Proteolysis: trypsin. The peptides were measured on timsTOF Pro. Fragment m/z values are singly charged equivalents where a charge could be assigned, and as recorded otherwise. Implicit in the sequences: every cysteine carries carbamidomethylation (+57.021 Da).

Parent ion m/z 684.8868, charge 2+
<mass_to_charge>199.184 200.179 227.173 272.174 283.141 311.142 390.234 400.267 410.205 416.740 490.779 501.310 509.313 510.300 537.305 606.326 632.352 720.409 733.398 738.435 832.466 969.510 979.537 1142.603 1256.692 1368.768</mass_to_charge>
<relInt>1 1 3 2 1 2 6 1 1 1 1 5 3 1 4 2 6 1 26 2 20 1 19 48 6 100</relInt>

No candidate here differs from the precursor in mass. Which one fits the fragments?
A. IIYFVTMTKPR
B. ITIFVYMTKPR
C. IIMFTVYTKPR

Option A. Ion matches (b and y): 13 for A, 5 for B and 7 for C.

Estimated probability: 0.99
Fragment assignments:
199.184  a2
227.173  b2
272.174  y2
390.234  b3
400.267  y3
410.205  internal-YFV
416.740  y7++
501.310  y4
509.313  a4
537.305  b4
632.352  y5
733.398  y6
832.466  y7
969.510  b8
979.537  y8
1142.603  y9
1368.768  parent